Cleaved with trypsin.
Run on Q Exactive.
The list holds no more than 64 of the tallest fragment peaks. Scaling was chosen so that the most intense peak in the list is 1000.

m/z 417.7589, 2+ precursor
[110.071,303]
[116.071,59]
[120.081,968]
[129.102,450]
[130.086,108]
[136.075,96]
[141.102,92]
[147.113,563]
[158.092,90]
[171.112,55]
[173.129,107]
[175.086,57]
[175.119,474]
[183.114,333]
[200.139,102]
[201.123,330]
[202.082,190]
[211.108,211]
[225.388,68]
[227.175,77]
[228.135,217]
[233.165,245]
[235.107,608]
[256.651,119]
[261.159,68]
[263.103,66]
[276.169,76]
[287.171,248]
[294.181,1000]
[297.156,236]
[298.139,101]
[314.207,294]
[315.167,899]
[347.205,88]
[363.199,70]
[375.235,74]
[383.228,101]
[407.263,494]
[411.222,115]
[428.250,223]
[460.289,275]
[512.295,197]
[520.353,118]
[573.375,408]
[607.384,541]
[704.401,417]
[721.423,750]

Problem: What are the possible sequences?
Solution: INSLLFK
Assignment confidence: 99%

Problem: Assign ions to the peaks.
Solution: y(1) at 147.113, y(2) at 294.181, y(3) at 407.263, y(4) at 520.353, y(5) at 607.384, y(6) at 721.423, b(2) at 228.135, b(3) at 315.167, b(4) at 428.250, y(1)-H2O at 129.102, y(1)-NH3 at 130.086, y(2)-H2O at 276.169, y(6)-NH3 at 704.401, b(2)-NH3 at 211.108, b(3)-H2O at 297.156, b(3)-NH3 at 298.139, b(4)-NH3 at 411.222, a(2) at 200.139, a(3) at 287.171, internal SL-CO at 173.129, internal SL-H2O at 183.114, internal SL at 201.123, internal NS at 202.082, internal LL at 227.175, internal LF-CO at 233.165, internal LF at 261.159, internal SLL at 314.207, imm(F) at 120.081